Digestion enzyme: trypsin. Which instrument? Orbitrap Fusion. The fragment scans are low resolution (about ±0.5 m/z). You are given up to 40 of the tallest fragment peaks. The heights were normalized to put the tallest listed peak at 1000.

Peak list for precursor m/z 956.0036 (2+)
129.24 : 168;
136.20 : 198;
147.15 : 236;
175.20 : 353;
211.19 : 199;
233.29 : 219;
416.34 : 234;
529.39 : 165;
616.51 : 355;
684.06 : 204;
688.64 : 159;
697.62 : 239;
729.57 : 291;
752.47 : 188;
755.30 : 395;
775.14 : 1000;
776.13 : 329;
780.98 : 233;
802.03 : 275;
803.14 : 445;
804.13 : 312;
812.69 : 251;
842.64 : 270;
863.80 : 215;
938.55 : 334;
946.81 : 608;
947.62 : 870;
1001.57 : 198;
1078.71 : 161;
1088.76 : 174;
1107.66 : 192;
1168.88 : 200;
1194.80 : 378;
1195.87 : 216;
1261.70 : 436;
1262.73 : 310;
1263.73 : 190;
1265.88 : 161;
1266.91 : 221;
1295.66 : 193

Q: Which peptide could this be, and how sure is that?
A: TSVDDQASQHLLSLLQR
Certainty: 0.99

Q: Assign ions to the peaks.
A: 175.20 y1, 416.34 y3, 529.39 y4, 616.51 y5, 688.64 y12-H2O^2+, 697.62 y12^2+, 729.57 y6, 755.30 y13^2+, 812.69 y14^2+, 842.64 y7, 946.81 precursor-H2O^2+, 1107.66 y9, 1194.80 y10, 1195.87 y10 isotope, 1265.88 y11, 1295.66 b12